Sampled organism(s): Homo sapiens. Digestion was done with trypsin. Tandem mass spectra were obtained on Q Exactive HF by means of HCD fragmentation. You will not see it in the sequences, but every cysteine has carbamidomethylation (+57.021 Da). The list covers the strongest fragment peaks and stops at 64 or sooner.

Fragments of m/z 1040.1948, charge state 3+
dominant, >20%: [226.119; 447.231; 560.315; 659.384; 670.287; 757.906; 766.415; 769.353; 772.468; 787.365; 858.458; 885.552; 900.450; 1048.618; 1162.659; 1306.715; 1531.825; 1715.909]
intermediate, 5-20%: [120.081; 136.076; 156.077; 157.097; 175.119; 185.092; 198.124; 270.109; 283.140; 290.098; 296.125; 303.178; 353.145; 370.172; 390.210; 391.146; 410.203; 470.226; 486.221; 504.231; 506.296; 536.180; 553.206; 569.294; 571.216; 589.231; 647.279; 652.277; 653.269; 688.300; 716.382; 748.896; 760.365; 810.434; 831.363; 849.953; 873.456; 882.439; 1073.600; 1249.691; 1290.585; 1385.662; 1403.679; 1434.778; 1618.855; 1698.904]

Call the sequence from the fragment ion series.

Given a precursor m/z of 1040.1948 and a charge of 3+, the neutral mass equals 3117.563 Da.

y series, read from the C-terminus, starting from water plus a proton (19.018):
y1 175.119: +156.101 = R
y2 303.178: +128.059 = Q
y3 390.210: +87.032 = S
y4 447.231: +57.021 = G
y5 560.315: +113.084 = L/I
y6 659.384: +99.069 = V
y7 772.468: +113.084 = L/I
y8 885.552: +113.084 = L/I
y9 1048.618: +163.066 = Y
y10 1162.659: +114.041 = N
y11 1249.691: +87.032 = S
y12 1306.715: +57.024 = G
y13 1434.778: +128.063 = Q
y14 1531.825: +97.047 = P
y15 1618.855: +87.030 = S
y16 1715.909: +97.054 = P
Whole peptide (MH+) minus the last y ion: 1402.66 = a gap, not read here

b series | from N-terminus | start H+ (1.007):
b ion 589.231: +588.224 = a gap, not read here
b ion 688.300: +99.069 = V
b ion 787.365: +99.065 = V
b ion 900.450: +113.085 = L/I
b ion 1290.585: +390.135 = a gap, not read here
b ion 1403.679: +113.094 = L/I

Reading, N- to C-terminus: <588.224>VVL<390.135>LPSPQGSNYLLVLGSQR (unresolved stretches are given as masses). Mass does not tell L from I, so L stands for either.

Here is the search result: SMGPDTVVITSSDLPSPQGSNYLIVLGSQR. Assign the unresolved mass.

- SMGPDT: calculated 588.221, observed 588.224
- TSSD: calculated 390.139, observed 390.135
Peptide mass: 3117.565 Da (calculated).

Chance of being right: 0.99
Annotation:
- 136.076: Imm-Y
- 157.097: int(PS-28)
- 175.119: y1
- 185.092: int(PS)
- 198.124: int(PQ-28)
- 226.119: int(PQ)
- 270.109: int(GPD)
- 283.140: int(PQG)
- 290.098: int(SSD)
- 303.178: y2
- 370.172: int(SPQG)
- 390.210: y3
- 391.146: int(TSSD)
- 410.203: int(PSPQ)
- 447.231: y4
- 560.315: y5
- 571.216: b6-18
- 589.231: b6
- 647.279: int(PQGSNY)
- 659.384: y6
- 670.287: b7-18
- 688.300: b7
- 757.906: y14-17^2
- 766.415: y14^2
- 769.353: b8-18
- 772.468: y7
- 787.365: b8
- 849.953: y16-17^2
- 858.458: y16^2
- 882.439: b9-18
- 885.552: y8
- 900.450: b9
- 1048.618: y9
- 1162.659: y10
- 1249.691: y11
- 1290.585: b13
- 1306.715: y12
- 1385.662: b14-18
- 1403.679: b14
- 1434.778: y13
- 1531.825: y14
- 1618.855: y15
- 1715.909: y16